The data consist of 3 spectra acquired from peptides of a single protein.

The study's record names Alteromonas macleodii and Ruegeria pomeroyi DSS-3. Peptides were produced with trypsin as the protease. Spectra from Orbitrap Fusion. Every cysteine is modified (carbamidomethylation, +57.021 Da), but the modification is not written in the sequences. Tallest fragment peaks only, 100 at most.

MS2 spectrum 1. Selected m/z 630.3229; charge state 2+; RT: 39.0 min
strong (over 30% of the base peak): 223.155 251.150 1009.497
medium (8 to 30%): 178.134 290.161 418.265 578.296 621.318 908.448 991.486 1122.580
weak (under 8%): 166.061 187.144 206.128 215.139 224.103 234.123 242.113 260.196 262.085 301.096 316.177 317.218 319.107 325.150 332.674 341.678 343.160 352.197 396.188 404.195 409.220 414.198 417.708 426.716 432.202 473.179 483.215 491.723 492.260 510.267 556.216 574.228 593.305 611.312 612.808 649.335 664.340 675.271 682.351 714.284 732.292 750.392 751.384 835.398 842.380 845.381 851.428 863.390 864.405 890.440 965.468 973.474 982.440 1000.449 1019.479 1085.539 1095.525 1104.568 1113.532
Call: HLTGTTACTGIK
Probability correct: 99%
What each peak is: 260.196 y2+ | 317.218 y3+ | 418.265 y4+ | 578.296 y5+ | 649.335 y6+ | 851.428 y8+ | 908.448 y9+ | 1009.497 y10+ | 1122.580 y11+ | 251.150 b2+ | 352.197 b3+ | 409.220 b4+ | 510.267 b5+ | 611.312 b6+ | 682.351 b7+ | 341.678 b7++ | 842.380 b8+ | 1000.449 b10+ | 1113.532 b11+ | 417.708 y8-NH3++ | 890.440 y9-H2O+ | 991.486 y10-H2O+ | 1104.568 y11-H2O+ | 492.260 b5-H2O+ | 593.305 b6-H2O+ | 664.340 b7-H2O+ | 332.674 b7-H2O++ | 982.440 b10-H2O+ | 491.723 b10-H2O++ | 1095.525 b11-H2O+ | 223.155 a2+ | 1085.539 a11+ | 621.318 precursor-H2O++ | 187.144 internal LT-CO | 215.139 internal LT | 262.085 internal CT | 301.096 internal CTG-H2O | 319.107 internal CTG

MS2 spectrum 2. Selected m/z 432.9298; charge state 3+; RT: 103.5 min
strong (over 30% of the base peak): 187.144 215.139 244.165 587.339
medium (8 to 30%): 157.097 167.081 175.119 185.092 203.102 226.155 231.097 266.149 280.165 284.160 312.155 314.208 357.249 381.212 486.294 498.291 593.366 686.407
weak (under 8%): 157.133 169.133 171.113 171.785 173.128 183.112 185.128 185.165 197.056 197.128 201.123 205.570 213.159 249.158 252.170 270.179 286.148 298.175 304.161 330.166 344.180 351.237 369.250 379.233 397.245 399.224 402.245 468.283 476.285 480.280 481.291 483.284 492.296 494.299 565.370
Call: TIVPSIVTELPK
Probability correct: 99%
What each peak is: 244.165 y2+ | 357.249 y3+ | 486.294 y4+ | 587.339 y5+ | 686.407 y6+ | 492.296 y9++ | 215.139 b2+ | 314.208 b3+ | 498.291 b5+ | 226.155 y2-H2O+ | 468.283 y4-H2O+ | 483.284 y9-H2O++ | 197.128 b2-H2O+ | 480.280 b5-H2O+ | 593.366 b6-H2O+ | 187.144 a2+ | 157.097 internal PS-CO | 167.081 internal PS-H2O | 173.128 internal SI-CO | 183.112 internal SI-H2O | 185.092 internal PS | 185.165 internal IV-CO | 201.123 internal SI | 203.102 internal TE-CO | 213.159 internal IV | 231.097 internal TE | 266.149 internal VPS-H2O | 280.165 internal PSI-H2O | 284.160 internal VPS | 298.175 internal PSI | 312.155 internal VTE-H2O | 330.166 internal VTE | 344.180 internal TEL | 397.245 internal IVPS

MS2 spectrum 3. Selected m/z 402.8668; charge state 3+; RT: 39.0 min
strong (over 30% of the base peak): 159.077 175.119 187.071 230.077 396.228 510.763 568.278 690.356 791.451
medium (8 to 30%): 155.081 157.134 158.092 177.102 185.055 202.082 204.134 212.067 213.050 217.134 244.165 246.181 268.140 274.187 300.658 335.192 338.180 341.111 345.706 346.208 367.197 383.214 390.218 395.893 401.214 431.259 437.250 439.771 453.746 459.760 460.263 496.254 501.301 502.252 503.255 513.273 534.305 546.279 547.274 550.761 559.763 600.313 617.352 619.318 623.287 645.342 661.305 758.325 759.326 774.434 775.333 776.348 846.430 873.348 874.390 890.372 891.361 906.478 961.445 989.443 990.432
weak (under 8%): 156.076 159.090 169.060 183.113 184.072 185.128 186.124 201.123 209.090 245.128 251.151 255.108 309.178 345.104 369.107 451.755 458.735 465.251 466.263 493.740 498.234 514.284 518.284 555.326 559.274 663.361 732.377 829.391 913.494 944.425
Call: ADNDGFRANVK
Probability correct: 99%
What each peak is: 246.181 y2+ | 431.259 y4+ | 791.451 y7+ | 396.228 y7++ | 906.478 y8+ | 453.746 y8++ | 510.763 y9++ | 568.278 y10++ | 187.071 b2+ | 502.252 y9-NH3++ | 559.274 y10-H2O++ | 559.763 y10-NH3++ | 169.060 b2-H2O+ | 758.325 b7-H2O+ | 159.077 a2+ | 345.104 internal DND

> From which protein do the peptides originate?
BNR/Asp-box repeat domain protein (SPO2210, Q5LRB9, Ruegeria pomeroyi).

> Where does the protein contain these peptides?
ADNDGFRANVK (619-629), TIVPSIVTELPK (634-645), HLTGTTACTGIK (661-672).

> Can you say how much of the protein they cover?
The sequence coverage is 35 of 716 residues, equal to 5%.